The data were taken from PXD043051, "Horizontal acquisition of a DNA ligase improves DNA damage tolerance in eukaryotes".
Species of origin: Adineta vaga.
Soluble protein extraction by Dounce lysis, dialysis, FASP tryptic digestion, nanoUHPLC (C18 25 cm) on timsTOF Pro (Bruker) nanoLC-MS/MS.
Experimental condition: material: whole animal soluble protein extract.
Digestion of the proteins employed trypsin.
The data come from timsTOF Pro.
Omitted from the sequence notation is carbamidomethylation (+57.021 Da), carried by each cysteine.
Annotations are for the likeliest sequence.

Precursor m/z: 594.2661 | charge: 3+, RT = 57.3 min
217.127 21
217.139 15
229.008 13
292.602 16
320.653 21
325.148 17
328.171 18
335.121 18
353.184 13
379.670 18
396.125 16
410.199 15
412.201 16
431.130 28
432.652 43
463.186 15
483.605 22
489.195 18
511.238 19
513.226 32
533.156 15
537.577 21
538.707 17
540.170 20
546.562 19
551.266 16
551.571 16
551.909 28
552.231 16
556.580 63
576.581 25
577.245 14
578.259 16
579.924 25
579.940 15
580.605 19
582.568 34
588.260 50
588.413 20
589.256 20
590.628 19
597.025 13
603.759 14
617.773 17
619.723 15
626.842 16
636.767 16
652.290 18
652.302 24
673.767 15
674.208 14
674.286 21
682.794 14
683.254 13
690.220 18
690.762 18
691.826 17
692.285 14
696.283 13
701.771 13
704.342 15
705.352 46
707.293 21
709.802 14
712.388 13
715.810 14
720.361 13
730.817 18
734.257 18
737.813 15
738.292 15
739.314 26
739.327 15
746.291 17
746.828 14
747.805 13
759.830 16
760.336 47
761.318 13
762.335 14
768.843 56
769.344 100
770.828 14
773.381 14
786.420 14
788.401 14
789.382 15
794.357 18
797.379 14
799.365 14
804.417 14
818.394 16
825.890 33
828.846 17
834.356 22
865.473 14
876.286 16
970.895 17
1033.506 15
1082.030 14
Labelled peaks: y6 705.352, y6++ 353.184, y7 +V 804.417, y11++ 682.794, y13++ +TA 768.843, y7-H2O 786.420, y11-NH3++ 674.286, y12-NH3++ 709.802, y13-H2O++ 759.830, y13-NH3++ 760.336, b3-H2O 328.171, a2 217.139, parent-H2O+++ 588.260, y13++ 13C 769.344
Assignment: MITAMYDLVGETDRK plus a calcium ion in place of two protons (+37.947 Da), site not determined
Reliability: 0.25
Not ruled out: anything else, 0.75